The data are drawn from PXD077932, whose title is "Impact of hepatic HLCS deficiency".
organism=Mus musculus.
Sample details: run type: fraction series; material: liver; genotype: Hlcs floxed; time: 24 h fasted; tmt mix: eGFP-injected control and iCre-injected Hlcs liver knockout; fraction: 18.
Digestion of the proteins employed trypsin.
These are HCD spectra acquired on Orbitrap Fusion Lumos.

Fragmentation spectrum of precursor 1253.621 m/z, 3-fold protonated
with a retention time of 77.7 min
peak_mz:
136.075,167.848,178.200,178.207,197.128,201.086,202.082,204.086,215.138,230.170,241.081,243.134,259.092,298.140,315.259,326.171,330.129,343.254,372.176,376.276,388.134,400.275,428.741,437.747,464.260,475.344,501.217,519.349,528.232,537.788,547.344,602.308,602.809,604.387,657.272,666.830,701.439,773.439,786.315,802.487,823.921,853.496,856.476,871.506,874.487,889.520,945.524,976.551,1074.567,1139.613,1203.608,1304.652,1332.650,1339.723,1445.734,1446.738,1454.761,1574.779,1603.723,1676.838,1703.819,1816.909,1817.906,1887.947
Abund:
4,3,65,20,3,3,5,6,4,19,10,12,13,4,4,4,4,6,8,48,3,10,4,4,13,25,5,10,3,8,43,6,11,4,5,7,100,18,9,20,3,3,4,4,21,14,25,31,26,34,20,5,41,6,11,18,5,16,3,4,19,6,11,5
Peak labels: y1 (376.28) | y2 (475.34) | y3 (604.39) | y4 (701.44) | y5 (802.49) | y6 (889.52) | y7 (976.55) | y8 (1139.61) | y10 (1339.72) | y11 (1454.76) | b1 (343.25) | b2 (400.28) | b3 (547.34) | b5 (773.44) | b6 (874.49) | b7 (945.52) | b8 (1074.57) | b9 (1203.61) | b10 (1332.65) | b11 (1445.73) | b12 (1574.78) | b13 (1703.82) | b14 (1816.91) | b15 (1887.95) | y6-H2O (871.51) | b6-H2O (856.48) | a1 (315.26) | a3 (519.35) | a10 (1304.65) | internal AE (201.09) | internal NS (202.08) | internal EL-CO (215.14) | internal EE-H2O (241.08) | internal EL (243.13) | internal EE (259.09) | internal PEV (326.17) | internal AEE (330.13) | internal EEL (372.18) | internal EEE (388.13) | internal EEEL (501.22) | internal PETAE (528.23) | internal PETAEE (657.27) | immonium Y (136.08) | tag ion (230.17) | b11 isotope (1446.74) | b14 isotope (1817.91)
Potential peptides:
1) [TMT6plex]-IGFPETAEEELEEIASENSDSIYSSTPEVK[TMT6plex] [very strong, 99%]
Matched intensity: 80%
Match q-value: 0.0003
Source protein: Serine-threonine kinase receptor-associated protein (Strap, Q9Z1Z2)
Species: Mus musculus
Order not fixed by the main ion series: P4-E5, S16-S19, S21-I22